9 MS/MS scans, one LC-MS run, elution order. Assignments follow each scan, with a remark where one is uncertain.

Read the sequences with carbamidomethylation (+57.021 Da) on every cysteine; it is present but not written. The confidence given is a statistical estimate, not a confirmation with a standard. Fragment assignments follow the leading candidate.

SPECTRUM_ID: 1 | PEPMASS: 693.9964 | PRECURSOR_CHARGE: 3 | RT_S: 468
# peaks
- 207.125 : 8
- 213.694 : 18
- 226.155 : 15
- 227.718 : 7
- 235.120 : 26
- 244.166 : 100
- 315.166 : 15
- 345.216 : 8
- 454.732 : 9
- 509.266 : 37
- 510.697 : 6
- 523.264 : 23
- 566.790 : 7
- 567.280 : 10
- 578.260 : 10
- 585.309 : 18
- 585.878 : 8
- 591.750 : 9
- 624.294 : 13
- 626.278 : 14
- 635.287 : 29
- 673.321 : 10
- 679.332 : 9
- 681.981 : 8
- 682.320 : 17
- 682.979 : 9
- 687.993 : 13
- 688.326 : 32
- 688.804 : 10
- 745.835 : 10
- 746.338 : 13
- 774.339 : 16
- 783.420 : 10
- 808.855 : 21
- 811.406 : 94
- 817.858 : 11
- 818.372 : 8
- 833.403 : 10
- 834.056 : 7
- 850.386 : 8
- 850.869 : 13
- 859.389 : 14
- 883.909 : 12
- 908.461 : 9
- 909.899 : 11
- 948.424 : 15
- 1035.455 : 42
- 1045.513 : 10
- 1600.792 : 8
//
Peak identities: y2 = 244.166 | y3 = 345.216 | y8 = 833.403 | y9 = 948.424 | y10 = 1035.455 | y12 2+ = 635.287 | b2 = 315.166 | b4 = 585.309 | b6 = 811.406 | b7 = 908.461 | b7 2+ = 454.732 | b8 = 1045.513 | b8 2+ = 523.264 | b10 2+ = 624.294 | b11 2+ = 688.804 | b12 2+ = 745.835 | b13 2+ = 774.339 | b14 2+ = 817.858 | y2-H2O = 226.155 | y11-NH3 2+ = 578.260 | y12-H2O 2+ = 626.278 | b14-H2O 2+ = 808.855 | b15-H2O 2+ = 859.389 | b16-H2O 2+ = 909.899 | precursor-H2O 3+ = 687.993 | precursor-NH3 3+ = 688.326 | int PH-CO = 207.125 | int PH = 235.120 | b12 2+ iso1 = 746.338
Putative peptide: NK[Lactyl]NRPEPHSDENGSTTPK
Reliability: 0.90
Bond coverage: 13 of 17; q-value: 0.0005

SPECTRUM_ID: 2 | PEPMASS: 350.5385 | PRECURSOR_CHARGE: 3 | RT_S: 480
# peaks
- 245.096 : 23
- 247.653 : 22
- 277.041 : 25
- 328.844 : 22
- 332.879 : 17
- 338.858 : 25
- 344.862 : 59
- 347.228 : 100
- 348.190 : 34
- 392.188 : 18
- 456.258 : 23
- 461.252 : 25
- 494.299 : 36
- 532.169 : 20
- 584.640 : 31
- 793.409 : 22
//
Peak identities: y2 = 347.228 | y3 = 494.299 | y3 2+ = 247.653 | y6 = 793.409 | y7 2+ = 461.252 | precursor-NH3 3+ = 344.862 | int FK[Lactyl] = 348.190
Putative peptide: KKPSDFK[Lactyl]K
Reliability: 0.55
Other candidates: KKPSDFKK[Lactyl] (0.35)
Same sequence; the site is what is uncertain.

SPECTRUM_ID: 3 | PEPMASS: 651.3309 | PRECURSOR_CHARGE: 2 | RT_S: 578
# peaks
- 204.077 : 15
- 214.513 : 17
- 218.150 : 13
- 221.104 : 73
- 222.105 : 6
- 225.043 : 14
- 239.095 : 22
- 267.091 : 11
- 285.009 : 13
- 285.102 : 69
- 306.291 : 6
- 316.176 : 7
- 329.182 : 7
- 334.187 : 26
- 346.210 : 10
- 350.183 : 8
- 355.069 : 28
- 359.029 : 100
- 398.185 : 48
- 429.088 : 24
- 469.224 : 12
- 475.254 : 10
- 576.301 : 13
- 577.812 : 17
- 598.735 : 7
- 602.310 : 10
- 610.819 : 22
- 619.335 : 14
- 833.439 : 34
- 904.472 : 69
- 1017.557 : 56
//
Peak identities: y2 = 218.150 | y3 = 346.210 | y4 = 475.254 | y5 = 576.301 | y7 = 833.439 | y8 = 904.472 | y9 = 1017.557 | y10 2+ = 577.812 | b2 = 285.102 | b3 = 398.185 | b4 = 469.224 | y3-NH3 = 329.182 | b2-CH4SO = 221.104 | b2-H2O = 267.091 | b3-CH4SO = 334.187 | precursor-CH4SO 2+ = 619.335
Putative peptide: M[Oxidation]HLAGK[Lactyl]TEQAK
Reliability: 0.85
Bond coverage: 8 of 10; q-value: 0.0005

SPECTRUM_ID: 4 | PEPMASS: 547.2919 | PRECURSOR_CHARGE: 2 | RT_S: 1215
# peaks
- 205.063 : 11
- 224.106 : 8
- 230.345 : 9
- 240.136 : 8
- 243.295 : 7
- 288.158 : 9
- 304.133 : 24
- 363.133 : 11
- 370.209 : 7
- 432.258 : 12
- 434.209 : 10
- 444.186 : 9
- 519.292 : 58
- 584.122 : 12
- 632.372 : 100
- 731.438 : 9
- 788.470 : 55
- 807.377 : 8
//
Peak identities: y3 = 432.258 | y4 = 519.292 | y5 = 632.372 | y6 = 731.438 | y7 = 788.470 | b4 = 363.133 | b5-H2O = 444.186 | int M[Oxidation]G = 205.063 | int M[Oxidation]GV = 304.133
Putative peptide: ASM[Oxidation]GVLSGK[Lactyl]R
Reliability: 0.90
Bond coverage: 5 of 9; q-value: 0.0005

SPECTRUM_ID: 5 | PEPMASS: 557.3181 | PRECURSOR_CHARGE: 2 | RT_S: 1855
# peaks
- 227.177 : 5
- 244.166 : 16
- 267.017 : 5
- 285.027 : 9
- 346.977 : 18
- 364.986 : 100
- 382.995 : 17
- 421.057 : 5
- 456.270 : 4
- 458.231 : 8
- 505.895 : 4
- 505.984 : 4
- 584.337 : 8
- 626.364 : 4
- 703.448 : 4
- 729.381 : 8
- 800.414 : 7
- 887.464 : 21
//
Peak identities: y4 = 458.231 | y6 = 729.381 | y7 = 800.414 | y8 = 887.464 | b2 = 227.177 | b5 = 456.270
Putative peptide: LLSAAK[Lactyl]APDR
Reliability: 0.40

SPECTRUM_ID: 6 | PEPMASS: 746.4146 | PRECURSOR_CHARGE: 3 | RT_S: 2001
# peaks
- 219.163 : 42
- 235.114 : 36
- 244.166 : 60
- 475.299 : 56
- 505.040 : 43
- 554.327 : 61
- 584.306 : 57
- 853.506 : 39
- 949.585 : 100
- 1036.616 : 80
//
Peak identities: y2 = 244.166 | y6 = 554.327 | y10 = 949.585 | y10 2+ = 475.299 | y11 = 1036.616 | y17 2+ = 853.506
Putative peptide: NSSNKPAVTTK[Lactyl]SPAVKPAAAPK selected as M+1
Reliability: 0.20
Other candidates: N[Deamidated]SSNKPAVTTK[Lactyl]SPAVKPAAAPK (0.10); NSSN[Deamidated]KPAVTTK[Lactyl]SPAVKPAAAPK (0.05)
Either deamidation, or the instrument picked a heavier isotope.

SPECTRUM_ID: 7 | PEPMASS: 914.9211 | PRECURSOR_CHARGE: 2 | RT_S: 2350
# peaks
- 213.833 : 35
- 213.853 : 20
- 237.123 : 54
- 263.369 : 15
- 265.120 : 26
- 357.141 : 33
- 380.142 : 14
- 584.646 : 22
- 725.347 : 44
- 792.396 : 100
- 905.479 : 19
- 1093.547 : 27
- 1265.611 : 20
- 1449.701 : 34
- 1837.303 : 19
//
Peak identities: y6 = 792.396 | y7 = 905.479 | y9 = 1093.547 | y11 = 1265.611 | y13 = 1449.701 | y13 2+ = 725.347 | b2 = 265.120 | b3 = 380.142 | a2 = 237.123 | int DPSG = 357.141
Putative peptide: TYDPSGDSTLPTCSK[Lactyl]K
Reliability: 0.30

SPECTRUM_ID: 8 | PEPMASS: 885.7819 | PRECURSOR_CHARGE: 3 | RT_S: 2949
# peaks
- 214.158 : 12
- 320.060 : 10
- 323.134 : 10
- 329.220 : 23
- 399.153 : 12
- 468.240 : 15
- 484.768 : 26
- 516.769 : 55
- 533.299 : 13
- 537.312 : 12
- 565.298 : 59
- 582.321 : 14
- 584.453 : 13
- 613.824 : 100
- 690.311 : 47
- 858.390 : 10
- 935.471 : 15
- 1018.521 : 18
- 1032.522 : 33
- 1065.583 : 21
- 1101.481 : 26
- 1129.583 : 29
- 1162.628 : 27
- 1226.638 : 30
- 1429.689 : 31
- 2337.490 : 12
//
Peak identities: y5 = 537.312 | y9 = 935.471 | y9 2+ = 468.240 | y10 = 1032.522 | y10 2+ = 516.769 | y11 = 1129.583 | y11 2+ = 565.298 | y12 = 1226.638 | y12 2+ = 613.824 | b2 = 329.220 | b9 = 1018.521 | b13 = 1429.689 | y10-CH4SO 2+ = 484.768 | y11-CH4SO = 1065.583 | y11-CH4SO 2+ = 533.299 | int PDAD = 399.153
Putative peptide: K[Lactyl]KPPPPDADPANEPPPPGPM[Oxidation]PPAPR
Reliability: 0.25
Other candidates: KK[Lactyl]PPPPDADPANEPPPPGPM[Oxidation]PPAPR (0.15)
Same sequence; the site is what is uncertain.

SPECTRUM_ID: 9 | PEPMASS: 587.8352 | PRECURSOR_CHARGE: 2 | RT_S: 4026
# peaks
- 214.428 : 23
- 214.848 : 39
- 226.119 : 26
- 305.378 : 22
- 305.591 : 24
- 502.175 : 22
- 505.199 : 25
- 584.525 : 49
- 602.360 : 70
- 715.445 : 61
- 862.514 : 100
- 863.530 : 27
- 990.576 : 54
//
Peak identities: y4 = 602.360 | y5 = 715.445 | y6 = 862.514 | y7 = 990.576 | int PQ = 226.119
Putative peptide: SPQFINLK[Lactyl]R
Reliability: 0.90
Bond coverage: 4 of 8; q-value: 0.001

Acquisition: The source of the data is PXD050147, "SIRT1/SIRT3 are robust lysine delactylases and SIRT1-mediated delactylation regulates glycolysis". The sample analysed here came from Homo sapiens. Experimental condition: strain: HepG2; material: cells; health: hepatoblastoma; genotype: wild type; extract: lysine lactylation peptide enrichment (pan anti-Kla). Protein digestion was performed with trypsin. Fragment spectra were generated by HCD and measured on Q Exactive HF.